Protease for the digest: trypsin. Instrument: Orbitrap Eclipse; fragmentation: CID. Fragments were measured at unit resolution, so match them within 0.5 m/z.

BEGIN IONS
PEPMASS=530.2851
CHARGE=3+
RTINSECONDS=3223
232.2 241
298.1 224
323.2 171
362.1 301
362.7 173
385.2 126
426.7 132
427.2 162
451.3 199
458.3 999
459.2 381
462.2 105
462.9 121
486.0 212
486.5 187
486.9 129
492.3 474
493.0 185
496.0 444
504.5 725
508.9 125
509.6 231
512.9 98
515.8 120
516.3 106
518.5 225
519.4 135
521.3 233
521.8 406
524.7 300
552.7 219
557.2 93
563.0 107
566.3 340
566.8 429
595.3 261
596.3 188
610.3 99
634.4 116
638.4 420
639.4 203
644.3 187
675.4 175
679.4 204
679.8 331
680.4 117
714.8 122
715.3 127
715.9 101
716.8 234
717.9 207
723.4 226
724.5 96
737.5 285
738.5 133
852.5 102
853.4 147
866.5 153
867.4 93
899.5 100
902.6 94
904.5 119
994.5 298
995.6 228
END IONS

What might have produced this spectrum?
[+304.2071]-LGYVEGAHPEGR
P(correct): 0.99

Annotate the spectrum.
458.3 y4; 566.8 b8++; 638.4 b3; 459.2 y4 iso1; 679.8 b10++; 362.1 y7++; 994.5 b7; 737.5 b4; 595.3 y5; 232.2 y2; 995.6 b7 iso1; 723.4 y7; 298.1 y5++; 639.4 b3 iso1; 427.2 y8++; 866.5 b5; 738.5 b4 iso1; 462.2 b6++; 724.5 y7 iso1; 867.4 b5 iso1

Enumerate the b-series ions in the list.
b3, b4, b5, b6, b7, b8 and b10.

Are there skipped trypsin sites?
No missed cleavages.

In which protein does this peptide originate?
Serine/threonine protein phosphatase (KY5_6116, A0A291QI31), residues 218 to 229.

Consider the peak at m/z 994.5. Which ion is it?
Ion b7 is the peak at m/z 994.5: the first 7 residues (LGYVEGA), charge 1+.